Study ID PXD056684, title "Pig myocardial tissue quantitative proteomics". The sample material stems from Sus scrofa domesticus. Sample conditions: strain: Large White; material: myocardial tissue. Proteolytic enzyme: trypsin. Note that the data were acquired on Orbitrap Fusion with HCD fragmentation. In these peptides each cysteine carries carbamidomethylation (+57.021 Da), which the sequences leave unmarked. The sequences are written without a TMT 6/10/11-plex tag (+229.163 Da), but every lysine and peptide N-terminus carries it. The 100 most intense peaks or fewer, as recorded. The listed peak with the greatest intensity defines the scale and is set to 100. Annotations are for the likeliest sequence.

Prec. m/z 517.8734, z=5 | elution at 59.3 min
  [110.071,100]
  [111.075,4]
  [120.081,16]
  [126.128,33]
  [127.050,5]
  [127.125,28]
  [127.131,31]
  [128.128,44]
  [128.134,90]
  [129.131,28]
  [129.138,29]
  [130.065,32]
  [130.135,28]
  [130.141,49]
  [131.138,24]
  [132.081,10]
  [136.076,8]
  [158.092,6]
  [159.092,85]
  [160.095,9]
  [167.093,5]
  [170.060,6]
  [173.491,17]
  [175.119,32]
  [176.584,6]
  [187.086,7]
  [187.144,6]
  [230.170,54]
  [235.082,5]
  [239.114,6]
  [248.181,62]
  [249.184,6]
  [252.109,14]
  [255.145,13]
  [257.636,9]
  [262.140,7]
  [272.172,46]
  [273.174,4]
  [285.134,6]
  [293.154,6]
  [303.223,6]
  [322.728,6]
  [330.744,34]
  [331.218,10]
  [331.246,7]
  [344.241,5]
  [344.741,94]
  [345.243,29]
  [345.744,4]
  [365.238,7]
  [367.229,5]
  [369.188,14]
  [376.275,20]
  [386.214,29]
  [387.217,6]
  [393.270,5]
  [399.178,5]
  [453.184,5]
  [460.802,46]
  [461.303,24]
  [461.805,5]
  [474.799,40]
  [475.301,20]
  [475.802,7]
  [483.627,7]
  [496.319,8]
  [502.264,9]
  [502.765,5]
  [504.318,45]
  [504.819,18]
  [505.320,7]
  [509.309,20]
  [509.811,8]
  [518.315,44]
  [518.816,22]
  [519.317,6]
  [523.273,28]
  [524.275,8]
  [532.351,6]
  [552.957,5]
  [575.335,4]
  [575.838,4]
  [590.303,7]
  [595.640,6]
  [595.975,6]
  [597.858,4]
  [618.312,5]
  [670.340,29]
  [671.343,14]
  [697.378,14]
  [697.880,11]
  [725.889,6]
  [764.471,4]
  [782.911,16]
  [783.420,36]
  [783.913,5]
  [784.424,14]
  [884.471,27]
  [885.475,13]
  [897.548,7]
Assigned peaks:
m/z 110.07: Imm-H
m/z 111.08: Imm-H+i
m/z 120.08: Imm-F
m/z 126.13: tag reporter
m/z 127.13: tag reporter
m/z 127.13: tag reporter
m/z 128.13: tag reporter
m/z 128.13: tag reporter
m/z 129.13: tag reporter
m/z 129.14: tag reporter
m/z 130.14: tag reporter
m/z 130.14: tag reporter
m/z 131.14: tag reporter
m/z 136.08: Imm-Y
m/z 158.09: y1-NH3
m/z 159.09: Imm-W
m/z 160.10: Imm-W+i
m/z 175.12: y1
m/z 230.17: intact tag
m/z 239.11: int HT
m/z 252.11: int NH
m/z 255.15: y2-NH3
m/z 262.14: y4²⁺
m/z 272.17: y2
m/z 273.17: y2+i
m/z 285.13: int FH
m/z 303.22: a1
m/z 331.22: b1
m/z 344.74: b2²⁺
m/z 345.24: b2²⁺+i
m/z 345.74: b2²⁺+2i
m/z 369.19: y3-NH3
m/z 386.21: y3
m/z 387.22: y3+i
m/z 393.27: b3²⁺
m/z 399.18: int FHN
m/z 474.80: b4²⁺
m/z 475.30: b4²⁺+i
m/z 475.80: b4²⁺+2i
m/z 502.26: y8-H2O²⁺
m/z 502.77: y8-H2O²⁺+i
m/z 509.31: b5-H2O²⁺
m/z 509.81: b5-H2O²⁺+i
m/z 523.27: y4
m/z 524.28: y4+i
m/z 670.34: y5
m/z 671.34: y5+i
m/z 697.38: b8²⁺
m/z 697.88: b8²⁺+i
m/z 725.89: b9²⁺
m/z 782.91: b10²⁺
m/z 783.42: y6
m/z 784.42: y6+i
m/z 884.47: y7
m/z 885.48: y7+i
Plausible peptides:
#1 TKPYSWGDGNHTLFHNPR 0.99
Modifications: only the fixed ones
Intensity explained: 70%
Neutral mass: 2584.331 Da
Order not shown by the fragments: S5-D8